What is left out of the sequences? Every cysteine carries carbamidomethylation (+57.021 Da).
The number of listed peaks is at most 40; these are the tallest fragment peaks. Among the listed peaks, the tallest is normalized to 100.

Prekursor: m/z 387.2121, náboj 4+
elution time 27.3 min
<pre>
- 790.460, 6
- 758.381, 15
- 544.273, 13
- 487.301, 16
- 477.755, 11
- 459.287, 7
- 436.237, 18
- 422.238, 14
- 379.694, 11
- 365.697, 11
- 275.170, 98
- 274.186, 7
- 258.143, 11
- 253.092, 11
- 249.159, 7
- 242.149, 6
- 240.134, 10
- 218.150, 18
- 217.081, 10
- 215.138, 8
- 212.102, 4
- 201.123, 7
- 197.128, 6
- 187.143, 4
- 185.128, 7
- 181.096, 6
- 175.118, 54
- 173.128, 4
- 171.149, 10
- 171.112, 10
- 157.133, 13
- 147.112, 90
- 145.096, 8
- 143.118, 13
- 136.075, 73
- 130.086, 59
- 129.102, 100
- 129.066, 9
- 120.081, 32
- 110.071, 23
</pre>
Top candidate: LKHDTYLTDAIGAK
Confidence: 0.90
Formula: C69H112N18O22 | Precursor mass error: -0.4 ppm | Intensity explained: 77% | Cleavages seen: 6 of 13 | Source protein: NmrA-like domain-containing protein (PTTT1_LOCUS33160, A0A8J9X8W0) | Residues: 41-54 | Protein's organism: Phaeodactylum tricornutum | Neutral mass: 1544.819 Da | Order taken from the database: L1-Y6, T8-D9, A10-I11
Peak assignments: y(1)+ = 147.11, y(2)+ = 218.15, y(3)+ = 275.17, y(5)+ = 459.29, b(6)+ = 758.38, b(6)++ = 379.69, b(7)++ = 436.24, b(9)++ = 544.27, y(1)-H2O+ = 129.10, y(1)-NH3+ = 130.09, y(2)-NH3+ = 201.12, y(3)-NH3+ = 258.14, b(8)-H2O++ = 477.76, int GA = 129.07, int IG-CO = 143.12, int AI-CO = 157.13, int IG = 171.11, int AI = 185.13, int LT-CO = 187.14, int LT-H2O = 197.13, int LT = 215.14, int DT = 217.08, int AIG = 242.15, int HD = 253.09, imm(H) = 110.07, imm(Y) = 136.08

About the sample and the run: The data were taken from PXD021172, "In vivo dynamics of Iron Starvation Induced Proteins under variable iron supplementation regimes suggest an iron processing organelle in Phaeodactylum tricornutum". organism=Phaeodactylum tricornutum. The proteins were cleaved with trypsin. The spectra were recorded on Q Exactive Plus.